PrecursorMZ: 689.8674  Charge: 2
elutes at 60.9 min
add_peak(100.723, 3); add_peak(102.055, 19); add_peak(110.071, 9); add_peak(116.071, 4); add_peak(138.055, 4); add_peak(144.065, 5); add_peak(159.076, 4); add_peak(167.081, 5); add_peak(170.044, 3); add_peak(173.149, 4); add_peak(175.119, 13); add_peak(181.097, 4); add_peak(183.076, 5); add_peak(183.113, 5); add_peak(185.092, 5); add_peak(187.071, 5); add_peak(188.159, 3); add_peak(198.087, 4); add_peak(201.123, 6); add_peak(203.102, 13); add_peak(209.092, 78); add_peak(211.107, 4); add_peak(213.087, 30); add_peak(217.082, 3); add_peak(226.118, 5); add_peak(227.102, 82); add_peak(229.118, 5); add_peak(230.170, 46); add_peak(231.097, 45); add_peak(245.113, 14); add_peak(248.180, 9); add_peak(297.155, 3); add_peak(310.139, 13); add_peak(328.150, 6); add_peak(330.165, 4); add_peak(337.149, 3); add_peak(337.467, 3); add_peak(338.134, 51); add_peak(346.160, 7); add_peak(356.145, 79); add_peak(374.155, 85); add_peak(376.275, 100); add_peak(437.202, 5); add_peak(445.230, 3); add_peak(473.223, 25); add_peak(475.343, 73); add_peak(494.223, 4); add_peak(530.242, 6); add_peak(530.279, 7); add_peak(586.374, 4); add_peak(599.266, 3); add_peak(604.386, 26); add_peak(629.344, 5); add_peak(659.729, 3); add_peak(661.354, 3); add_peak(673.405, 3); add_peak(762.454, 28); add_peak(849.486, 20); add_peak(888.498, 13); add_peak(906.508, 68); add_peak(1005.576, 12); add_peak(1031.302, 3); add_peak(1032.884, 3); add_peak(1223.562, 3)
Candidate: [+42.0106]-TTEVGSASEVK[+229.1629]
Confidence: 99%
Chemical formula: C55[13C]4H100N13[15N]O23
Matched intensity: 75%
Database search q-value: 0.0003
Residues whose order the peaks leave open: A7-S8
Matched peaks: 376.275 is y1 | 475.343 is y2 | 604.386 is y3 | 762.454 is y5 | 849.486 is y6 | 906.508 is y7 | 1005.576 is y8 | 144.065 is b1 | 245.113 is b2 | 374.155 is b3 | 473.223 is b4 | 530.242 is b5 | 586.374 is y3-H2O | 673.405 is y4-H2O | 888.498 is y7-H2O | 227.102 is b2-H2O | 356.145 is b3-H2O | 599.266 is b6-H2O | 116.071 is a1 | 346.160 is a3 | 445.230 is a4 | 159.076 is internal-SA | 201.123 is internal-EV-CO | 203.102 is internal-TE-CO | 211.107 is internal-EV-H2O | 213.087 is internal-TE-H2O | 217.082 is internal-SE | 229.118 is internal-EV | 231.097 is internal-TE | 330.165 is internal-TEV | 102.055 is imm(E) | 230.170 is cleaved tag

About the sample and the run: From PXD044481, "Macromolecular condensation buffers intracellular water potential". Organism(s): Mus musculus. Conditions of this sample: material: primary lung fibroblasts; tmt channels: control, hypoosmotic, hyperosmotic, low temperature, high temperature (duplicates) mixed in one run. The peptides result from digestion with trypsin. Instrument = Q Exactive; fragmentation = HCD.